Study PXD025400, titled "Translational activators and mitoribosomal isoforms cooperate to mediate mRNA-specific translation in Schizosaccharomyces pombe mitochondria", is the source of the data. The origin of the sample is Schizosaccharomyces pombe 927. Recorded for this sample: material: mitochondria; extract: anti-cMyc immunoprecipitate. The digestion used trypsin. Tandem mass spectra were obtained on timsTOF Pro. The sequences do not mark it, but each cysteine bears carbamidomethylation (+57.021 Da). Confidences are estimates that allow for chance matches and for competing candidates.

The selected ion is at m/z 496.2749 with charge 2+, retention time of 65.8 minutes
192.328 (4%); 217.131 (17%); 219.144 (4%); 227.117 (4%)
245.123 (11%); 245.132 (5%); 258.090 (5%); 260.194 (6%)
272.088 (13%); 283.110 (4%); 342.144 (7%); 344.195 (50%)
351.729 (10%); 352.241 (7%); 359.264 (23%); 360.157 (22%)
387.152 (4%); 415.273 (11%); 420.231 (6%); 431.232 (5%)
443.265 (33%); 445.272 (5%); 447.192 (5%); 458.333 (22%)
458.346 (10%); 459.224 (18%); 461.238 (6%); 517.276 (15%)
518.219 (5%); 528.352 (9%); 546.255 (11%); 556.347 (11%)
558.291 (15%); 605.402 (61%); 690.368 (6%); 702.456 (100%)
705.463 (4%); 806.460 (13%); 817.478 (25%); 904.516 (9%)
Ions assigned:
y2 260.194
y3 359.264
y4 458.333
y5 605.402
y6 702.456
y6(2+) 351.729
y7 817.478
y8 904.516
b4 387.152
b3-18 272.088
PFV internal 344.195
DPF internal 360.157
PFVV internal 443.265
DPFV internal 459.224
PFVVL internal 556.347
Plausible peptides: {"SSDPFVVLK": "99%"}
PTMs: none
Monoisotopic mass: 990.5386 Da
Precursor mass error: -3.4 ppm
Matched intensity: 68%
Cleavages seen: 7 of 8
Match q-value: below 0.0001
Protein: Uncharacterized protein C962.01 (SPCC962.01, O14065)
Residues the ladder does not order: L8-K9